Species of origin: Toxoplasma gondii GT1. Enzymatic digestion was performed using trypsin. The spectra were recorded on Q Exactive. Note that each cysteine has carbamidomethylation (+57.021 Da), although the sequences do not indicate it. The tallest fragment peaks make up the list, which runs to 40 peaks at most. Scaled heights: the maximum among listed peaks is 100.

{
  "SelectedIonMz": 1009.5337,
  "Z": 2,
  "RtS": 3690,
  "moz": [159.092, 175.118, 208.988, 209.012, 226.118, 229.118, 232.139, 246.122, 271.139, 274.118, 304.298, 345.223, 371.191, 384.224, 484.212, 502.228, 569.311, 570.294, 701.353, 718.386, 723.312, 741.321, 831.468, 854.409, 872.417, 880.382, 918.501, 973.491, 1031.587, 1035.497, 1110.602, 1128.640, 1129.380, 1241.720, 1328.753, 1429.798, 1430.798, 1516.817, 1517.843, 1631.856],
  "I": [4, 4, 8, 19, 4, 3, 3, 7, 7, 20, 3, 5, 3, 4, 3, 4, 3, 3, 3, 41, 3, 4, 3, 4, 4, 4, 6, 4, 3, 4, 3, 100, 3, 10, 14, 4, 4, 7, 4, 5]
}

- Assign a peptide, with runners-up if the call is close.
  SWLDSTSLPLSIPFELGR
Match confidence: firm

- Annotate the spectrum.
  175.12 is y1; 232.14 is y2; 345.22 is y3; 718.39 is y6; 831.47 is y7; 918.50 is y8; 1031.59 is y9; 1128.64 is y10; 1241.72 is y11; 1328.75 is y12; 1429.80 is y13; 1516.82 is y14; 1631.86 is y15; 274.12 is b2; 502.23 is b4; 701.35 is y6-NH3; 484.21 is b4-H2O; 872.42 is b8-H2O; 246.12 is a2; 229.12 is internal LD; 159.09 is Imm-W; 1430.80 is y13 M+1

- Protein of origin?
  RFTS domain-containing protein (TGGT1_228120, S7UWZ2), residues 3359 to 3376.

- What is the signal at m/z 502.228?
  The ion b4 accounts for m/z 502.228: the first 4 residues (SWLD), charge 1+.

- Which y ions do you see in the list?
  y1, y2, y3, y6, y7, y8, y9, y10, y11, y12, y13, y14 and y15.

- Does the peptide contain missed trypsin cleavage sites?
  None present.